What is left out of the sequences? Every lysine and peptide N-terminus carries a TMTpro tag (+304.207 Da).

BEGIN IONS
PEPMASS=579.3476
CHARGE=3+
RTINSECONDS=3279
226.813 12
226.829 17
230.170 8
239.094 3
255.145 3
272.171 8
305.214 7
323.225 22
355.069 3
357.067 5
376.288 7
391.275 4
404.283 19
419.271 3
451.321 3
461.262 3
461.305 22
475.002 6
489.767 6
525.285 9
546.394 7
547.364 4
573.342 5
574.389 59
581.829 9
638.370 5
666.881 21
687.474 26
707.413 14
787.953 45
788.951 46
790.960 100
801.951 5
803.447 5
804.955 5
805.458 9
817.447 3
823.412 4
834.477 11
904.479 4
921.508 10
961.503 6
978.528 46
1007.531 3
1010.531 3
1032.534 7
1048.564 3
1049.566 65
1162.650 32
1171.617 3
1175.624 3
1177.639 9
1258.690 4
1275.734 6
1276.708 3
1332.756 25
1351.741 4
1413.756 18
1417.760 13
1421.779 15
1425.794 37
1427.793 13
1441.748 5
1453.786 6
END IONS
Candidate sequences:
#1 VGLIGYGYASK: 85%
#2 anything else: 15%
Modified residues: only the fixed ones
Mass error: +2.5 ppm
Explained intensity: 38%
Bonds covered: 5 of 10
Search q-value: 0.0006
Stretches of unproven order: G5-S10
Assigned peaks:
mz,ion
305.214,cleaved tag
376.288,a1
404.283,b1
451.321,y1
461.305,b2
525.285,y7++
546.394,a3
573.342,prec-H2O+++
574.389,b3
581.829,y8++
638.370,y9++
666.881,y10++
687.474,b4
1032.534,y7-NH3
1049.566,y7
1162.650,y8
1258.690,y9-NH3
1275.734,y9
1332.756,y10

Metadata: Protease used: trypsin. Acquisition was done on Orbitrap Fusion Lumos.